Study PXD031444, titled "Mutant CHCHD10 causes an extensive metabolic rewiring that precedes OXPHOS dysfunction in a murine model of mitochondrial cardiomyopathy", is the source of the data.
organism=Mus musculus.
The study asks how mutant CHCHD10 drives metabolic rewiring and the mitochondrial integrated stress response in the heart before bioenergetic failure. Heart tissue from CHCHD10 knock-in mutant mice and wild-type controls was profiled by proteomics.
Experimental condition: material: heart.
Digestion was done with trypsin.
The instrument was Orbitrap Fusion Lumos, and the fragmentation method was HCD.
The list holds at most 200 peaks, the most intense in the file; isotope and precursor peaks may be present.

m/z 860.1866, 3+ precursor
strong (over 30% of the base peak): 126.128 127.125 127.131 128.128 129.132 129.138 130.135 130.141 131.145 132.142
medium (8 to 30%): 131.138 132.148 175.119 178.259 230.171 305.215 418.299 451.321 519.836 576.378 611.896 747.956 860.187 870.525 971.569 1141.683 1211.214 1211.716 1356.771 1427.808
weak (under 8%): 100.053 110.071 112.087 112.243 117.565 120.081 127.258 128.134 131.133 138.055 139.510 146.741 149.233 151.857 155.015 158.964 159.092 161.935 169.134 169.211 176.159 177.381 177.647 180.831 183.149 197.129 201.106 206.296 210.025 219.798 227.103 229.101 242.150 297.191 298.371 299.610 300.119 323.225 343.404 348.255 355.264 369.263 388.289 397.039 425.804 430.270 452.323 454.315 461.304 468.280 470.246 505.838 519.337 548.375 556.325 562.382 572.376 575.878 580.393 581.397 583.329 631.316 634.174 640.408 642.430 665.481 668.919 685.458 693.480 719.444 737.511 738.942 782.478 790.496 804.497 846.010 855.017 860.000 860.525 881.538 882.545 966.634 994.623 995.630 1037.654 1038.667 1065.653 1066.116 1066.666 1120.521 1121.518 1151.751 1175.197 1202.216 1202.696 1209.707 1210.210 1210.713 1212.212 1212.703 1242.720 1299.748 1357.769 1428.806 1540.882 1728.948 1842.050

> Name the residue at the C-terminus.
The residue is arginine (R).

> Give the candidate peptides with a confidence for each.
[+304.2071]-K[+304.2071]LGMIAGGTGITPMLQLIR, 0.99

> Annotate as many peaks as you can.
112.087 [immonium R-NH3], 126.128 [tag reporter], 127.125 [tag reporter], 127.131 [tag reporter], 128.128 [tag reporter], 128.134 [tag reporter], 129.132 [tag reporter], 129.138 [tag reporter], 130.135 [tag reporter], 130.141 [tag reporter], 131.133 [tag reporter], 131.138 [tag reporter], 131.145 [tag reporter], 132.142 [tag reporter], 132.148 [tag reporter], 175.119 [y1+], 201.106 [internal PM-CO], 229.101 [internal PM], 242.150 [internal LQ], 305.215 [cleaved tag], 369.263 [b1++], 425.804 [b2++], 454.315 [b3++], 470.246 [internal PMLQ], 519.836 [b4++], 576.378 [b5++], 583.329 [internal PMLQL], 611.896 [b6++], 640.408 [b7++], 642.430 [y5+], 668.919 [b8++], 719.444 [b9++], 737.511 [b1+], 738.942 [b10-H2O++], 747.956 [b10++], 804.497 [b11++], 846.010 [b12-H2O++], 855.017 [b12++], 860.187 [precursor+++], 860.525 [precursor+++ 13C], 870.525 [y7+], 971.569 [y8+], 1038.667 [b4+], 1141.683 [y10+], 1151.751 [b5+], 1242.720 [y11+], 1299.748 [y12+], 1356.771 [y13+], 1357.769 [y13+ 13C], 1427.808 [y14+], 1428.806 [y14+ 13C], 1540.882 [y15+], 1728.948 [y17+], 1842.050 [y18+]